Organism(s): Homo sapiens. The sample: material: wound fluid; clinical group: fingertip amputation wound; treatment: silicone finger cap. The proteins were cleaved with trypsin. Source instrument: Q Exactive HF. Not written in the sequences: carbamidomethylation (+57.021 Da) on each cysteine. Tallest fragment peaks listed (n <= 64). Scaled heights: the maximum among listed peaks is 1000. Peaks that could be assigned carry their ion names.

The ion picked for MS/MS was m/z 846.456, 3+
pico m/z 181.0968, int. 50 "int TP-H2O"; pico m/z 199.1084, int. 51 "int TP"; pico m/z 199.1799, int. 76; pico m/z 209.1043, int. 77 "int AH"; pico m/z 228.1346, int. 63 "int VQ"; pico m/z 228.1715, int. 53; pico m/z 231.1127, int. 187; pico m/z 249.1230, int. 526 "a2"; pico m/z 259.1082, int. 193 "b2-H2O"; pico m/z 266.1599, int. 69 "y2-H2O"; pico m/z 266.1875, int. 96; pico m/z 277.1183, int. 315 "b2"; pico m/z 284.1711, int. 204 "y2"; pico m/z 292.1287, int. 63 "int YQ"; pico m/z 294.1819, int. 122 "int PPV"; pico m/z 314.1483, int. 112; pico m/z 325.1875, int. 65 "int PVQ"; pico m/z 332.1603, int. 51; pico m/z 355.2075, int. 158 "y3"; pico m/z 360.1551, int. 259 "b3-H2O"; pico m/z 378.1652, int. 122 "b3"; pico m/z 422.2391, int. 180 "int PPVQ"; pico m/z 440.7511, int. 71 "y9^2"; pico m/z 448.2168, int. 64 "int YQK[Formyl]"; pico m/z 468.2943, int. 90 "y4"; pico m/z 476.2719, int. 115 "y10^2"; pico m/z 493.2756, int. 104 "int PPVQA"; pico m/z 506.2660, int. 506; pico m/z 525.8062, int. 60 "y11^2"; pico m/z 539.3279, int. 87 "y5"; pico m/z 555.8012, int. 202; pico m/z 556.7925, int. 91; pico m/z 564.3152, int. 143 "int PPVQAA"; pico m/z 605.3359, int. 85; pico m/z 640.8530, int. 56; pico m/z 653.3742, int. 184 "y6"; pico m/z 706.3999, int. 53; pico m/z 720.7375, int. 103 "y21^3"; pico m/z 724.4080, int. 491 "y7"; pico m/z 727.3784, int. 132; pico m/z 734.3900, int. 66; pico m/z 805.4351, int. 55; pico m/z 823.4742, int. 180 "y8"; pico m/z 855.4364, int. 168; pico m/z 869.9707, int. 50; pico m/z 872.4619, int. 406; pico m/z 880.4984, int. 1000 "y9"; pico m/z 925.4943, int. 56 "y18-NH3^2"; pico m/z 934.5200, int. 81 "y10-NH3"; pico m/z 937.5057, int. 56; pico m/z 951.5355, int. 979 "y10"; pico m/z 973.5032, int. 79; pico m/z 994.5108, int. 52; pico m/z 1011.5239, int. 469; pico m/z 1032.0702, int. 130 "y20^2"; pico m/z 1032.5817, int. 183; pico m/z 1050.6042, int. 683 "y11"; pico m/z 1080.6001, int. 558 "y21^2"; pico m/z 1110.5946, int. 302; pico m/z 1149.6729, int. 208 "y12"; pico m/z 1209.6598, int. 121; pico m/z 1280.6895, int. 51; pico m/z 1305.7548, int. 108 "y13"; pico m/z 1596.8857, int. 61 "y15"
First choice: EFTPPVQAAYQK[Formyl]VVAGVANALAHK
Reliability: strong
Modifications: formylation on K12
Calculated mass: 2536.3438 Da
Bonds covered: 16 of 23
Protein match: Hemoglobin subunit beta (HBB, P68871)
Location: 122-145
Taxon: Homo sapiens
Order not shown by the fragments: E1-F2, P5-A9, Y10-Q11, H23-K24